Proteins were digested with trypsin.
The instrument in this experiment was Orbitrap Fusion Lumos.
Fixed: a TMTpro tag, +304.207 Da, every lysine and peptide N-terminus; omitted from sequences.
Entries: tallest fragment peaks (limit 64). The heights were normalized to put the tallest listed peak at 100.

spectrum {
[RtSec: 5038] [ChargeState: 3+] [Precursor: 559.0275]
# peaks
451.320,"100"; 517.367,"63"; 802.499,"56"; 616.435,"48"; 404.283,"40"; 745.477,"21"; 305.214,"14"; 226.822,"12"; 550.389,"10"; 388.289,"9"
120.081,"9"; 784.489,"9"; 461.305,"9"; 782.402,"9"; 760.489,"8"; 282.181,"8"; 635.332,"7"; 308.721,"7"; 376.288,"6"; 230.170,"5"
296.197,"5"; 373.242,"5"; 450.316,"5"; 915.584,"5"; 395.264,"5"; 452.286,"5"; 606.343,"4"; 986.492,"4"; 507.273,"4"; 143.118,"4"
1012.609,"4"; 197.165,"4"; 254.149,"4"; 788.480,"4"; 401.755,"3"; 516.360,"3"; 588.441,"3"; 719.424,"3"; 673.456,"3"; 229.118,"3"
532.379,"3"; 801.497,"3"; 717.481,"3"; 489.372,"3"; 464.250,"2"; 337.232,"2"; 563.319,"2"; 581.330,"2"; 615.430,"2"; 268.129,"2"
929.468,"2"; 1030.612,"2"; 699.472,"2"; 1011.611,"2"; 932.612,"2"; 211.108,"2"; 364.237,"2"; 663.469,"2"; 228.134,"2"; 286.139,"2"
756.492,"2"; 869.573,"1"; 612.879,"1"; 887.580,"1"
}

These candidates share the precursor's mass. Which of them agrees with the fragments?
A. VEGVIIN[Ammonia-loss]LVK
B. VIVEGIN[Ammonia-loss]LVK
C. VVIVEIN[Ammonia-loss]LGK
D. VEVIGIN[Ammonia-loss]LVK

Answer: B

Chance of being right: 0.90
Peak assignments:
IN[Ammonia-loss] internal: 211.108
VE internal: 229.118
GIN[Ammonia-loss] internal: 268.129
VEG internal: 286.139
tag ion: 305.214
a1: 376.288
b1: 404.283
y1: 451.320
a2: 489.372
b2: 517.367
y2-H2O: 532.379
y2: 550.389
a3: 588.441
b3: 616.435
y3: 663.469
a4: 717.481
b4: 745.477
y4: 760.489
b5-H2O: 784.489
b5: 802.499
b6: 915.584
b7: 1012.609